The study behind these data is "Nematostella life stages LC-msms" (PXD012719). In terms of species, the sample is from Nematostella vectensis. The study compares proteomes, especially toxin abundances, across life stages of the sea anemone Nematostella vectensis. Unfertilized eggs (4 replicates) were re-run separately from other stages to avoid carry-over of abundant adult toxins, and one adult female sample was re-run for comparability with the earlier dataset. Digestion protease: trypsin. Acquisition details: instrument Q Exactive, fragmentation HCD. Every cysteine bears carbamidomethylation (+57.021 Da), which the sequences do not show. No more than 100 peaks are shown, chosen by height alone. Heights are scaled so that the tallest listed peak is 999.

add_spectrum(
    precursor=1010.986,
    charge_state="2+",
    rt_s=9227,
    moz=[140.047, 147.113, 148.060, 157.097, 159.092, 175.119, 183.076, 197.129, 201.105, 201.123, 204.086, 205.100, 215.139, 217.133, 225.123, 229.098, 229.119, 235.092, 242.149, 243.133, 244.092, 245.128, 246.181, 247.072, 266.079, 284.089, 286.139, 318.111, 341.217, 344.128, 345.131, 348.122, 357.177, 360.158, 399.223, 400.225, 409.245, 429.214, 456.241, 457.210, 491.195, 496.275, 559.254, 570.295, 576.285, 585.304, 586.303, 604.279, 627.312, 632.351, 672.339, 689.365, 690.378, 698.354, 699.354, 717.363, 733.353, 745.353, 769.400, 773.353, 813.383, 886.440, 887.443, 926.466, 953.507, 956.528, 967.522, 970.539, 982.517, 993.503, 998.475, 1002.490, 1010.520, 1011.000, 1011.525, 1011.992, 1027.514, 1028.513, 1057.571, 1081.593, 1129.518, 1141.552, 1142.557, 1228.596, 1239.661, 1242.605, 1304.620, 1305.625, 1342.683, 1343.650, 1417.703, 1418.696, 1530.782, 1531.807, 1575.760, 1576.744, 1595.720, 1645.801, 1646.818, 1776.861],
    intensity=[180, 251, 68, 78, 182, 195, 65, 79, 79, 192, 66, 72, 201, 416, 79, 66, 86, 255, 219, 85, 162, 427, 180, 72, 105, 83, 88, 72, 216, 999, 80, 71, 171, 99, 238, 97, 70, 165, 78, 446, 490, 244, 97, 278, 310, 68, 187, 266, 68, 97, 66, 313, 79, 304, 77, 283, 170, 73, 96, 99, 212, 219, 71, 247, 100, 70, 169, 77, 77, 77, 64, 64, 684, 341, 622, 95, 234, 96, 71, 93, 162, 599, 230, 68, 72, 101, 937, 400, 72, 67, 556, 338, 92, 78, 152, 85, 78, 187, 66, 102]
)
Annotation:
y1: 147.113
a2: 217.133
b2: 245.128
y2: 246.181
int DAM: 318.111
int PMD: 344.128
int PMD isotope: 345.131
int MDL: 360.158
y3: 409.245
int PMDL: 457.210
b4: 491.195
y4: 496.275
int PMDLL: 570.295
a5: 576.285
b5: 604.279
y5: 627.312
a6: 689.365
y6: 698.354
y6 isotope: 699.354
b6: 717.363
int PMDLLY: 733.353
y7: 813.383
y8: 926.466
precursor-NH3²⁺: 1002.490
y9: 1027.514
y9 isotope: 1028.513
y10: 1141.552
y10 isotope: 1142.557
y11: 1304.620
y11 isotope: 1305.625
y12: 1417.703
y12 isotope: 1418.696
y13: 1530.782
b14-NH3: 1595.720
y14: 1645.801
y15: 1776.861
Likeliest peptide: FPMDLLYNTLDAMSYVK
Conf.: 99%
Could also be: none in contention
Mods: none | Molecular formula: C93H141N19O27S2 | Bonds covered: 15 of 16 | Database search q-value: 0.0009 | Protein: Beta-hexosaminidase (NEMVEDRAFT_v1g248668, A7T3N0) | Taxon: Nematostella vectensis | Precursor neutral mass: 2019.957 Da | Specificity: one end was not made by the enzyme